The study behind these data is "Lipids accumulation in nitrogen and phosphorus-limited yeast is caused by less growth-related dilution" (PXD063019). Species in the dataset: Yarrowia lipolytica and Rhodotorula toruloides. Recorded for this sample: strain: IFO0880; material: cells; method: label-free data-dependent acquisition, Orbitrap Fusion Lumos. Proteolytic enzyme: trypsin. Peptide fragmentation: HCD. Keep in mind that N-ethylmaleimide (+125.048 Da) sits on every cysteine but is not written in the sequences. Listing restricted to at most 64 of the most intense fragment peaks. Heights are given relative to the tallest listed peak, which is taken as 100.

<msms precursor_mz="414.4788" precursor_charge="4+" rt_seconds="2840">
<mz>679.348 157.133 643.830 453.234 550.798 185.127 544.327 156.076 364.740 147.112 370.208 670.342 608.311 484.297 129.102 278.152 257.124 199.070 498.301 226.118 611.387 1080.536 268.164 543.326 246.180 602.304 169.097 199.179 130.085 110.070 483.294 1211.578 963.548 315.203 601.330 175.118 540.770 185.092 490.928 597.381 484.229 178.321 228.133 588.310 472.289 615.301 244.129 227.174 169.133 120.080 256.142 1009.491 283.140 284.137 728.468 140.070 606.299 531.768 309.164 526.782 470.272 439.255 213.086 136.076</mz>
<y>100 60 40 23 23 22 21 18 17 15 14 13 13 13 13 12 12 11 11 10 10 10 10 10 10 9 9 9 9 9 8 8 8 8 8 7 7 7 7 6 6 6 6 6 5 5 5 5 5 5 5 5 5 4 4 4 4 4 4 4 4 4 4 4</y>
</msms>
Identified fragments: 147.11 y1 +K, 278.15 y2 +M, 550.80 y9^2, 608.31 y10^2 +D, 643.83 y11^2 +A, 679.35 y12^2 +A, 453.23 y12^3, 490.93 y13^3 +I, 185.13 b2 +LA, 129.10 y1-H2O, 130.09 y1-NH3, 670.34 y12-H2O^2, 157.13 a2, 110.07 H immonium
Match: LAIAADHSLRESIMK
Chance of being right: 0.99
Share of listed intensity explained: 48%
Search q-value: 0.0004
Neutral mass: 1653.886 Da